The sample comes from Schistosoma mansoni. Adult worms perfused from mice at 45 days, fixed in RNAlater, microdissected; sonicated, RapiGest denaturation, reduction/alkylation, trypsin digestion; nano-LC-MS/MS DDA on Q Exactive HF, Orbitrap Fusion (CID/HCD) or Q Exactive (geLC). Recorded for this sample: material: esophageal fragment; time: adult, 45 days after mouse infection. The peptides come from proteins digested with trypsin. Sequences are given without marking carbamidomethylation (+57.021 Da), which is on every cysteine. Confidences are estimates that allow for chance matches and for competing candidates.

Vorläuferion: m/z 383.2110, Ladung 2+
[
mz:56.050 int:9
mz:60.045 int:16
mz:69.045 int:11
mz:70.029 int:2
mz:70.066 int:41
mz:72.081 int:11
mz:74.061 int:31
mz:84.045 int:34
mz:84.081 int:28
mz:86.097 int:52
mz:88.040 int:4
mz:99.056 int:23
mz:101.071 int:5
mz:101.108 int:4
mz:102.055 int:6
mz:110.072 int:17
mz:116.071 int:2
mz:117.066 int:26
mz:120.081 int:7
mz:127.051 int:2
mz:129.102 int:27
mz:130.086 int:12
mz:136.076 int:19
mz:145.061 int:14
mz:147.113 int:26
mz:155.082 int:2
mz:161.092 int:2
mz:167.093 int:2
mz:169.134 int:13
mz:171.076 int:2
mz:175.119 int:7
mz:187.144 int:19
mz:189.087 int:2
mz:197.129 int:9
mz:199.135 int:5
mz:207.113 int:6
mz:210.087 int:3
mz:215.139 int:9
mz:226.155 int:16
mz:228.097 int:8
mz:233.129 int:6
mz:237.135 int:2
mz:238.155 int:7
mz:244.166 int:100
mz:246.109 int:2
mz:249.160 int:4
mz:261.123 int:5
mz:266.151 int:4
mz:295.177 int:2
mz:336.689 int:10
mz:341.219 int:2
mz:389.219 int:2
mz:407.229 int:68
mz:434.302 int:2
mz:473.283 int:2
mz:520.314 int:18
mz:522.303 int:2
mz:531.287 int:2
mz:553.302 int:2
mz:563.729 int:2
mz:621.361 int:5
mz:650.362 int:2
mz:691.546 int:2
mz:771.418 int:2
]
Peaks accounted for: 147.113 y1, 244.166 y2, 407.229 y3, 520.314 y4, 621.361 y5, 145.061 b2, 246.109 b3, 129.102 y1-H2O, 130.086 y1-NH3, 226.155 y2-H2O, 389.219 y3-H2O, 127.051 b2-H2O, 228.097 b3-H2O, 117.066 a2, 161.092 internal ST-CO, 171.076 internal ST-H2O, 187.144 internal TI-CO, 189.087 internal ST, 197.129 internal TI-H2O, 215.139 internal TI, 233.129 internal YP-CO, 261.123 internal YP, 60.045 imm S, 70.066 imm P, 74.061 imm T, 84.081 imm K-NH3, 86.097 imm L/I, 101.108 imm K, 136.076 imm Y
Top hit: GSTIYPK [99%]
Mods: none | Calculated mass: 764.4069 Da | Precursor mass error: +0.8 ppm | Matched intensity: 72% | Bonds covered: 5 of 6 | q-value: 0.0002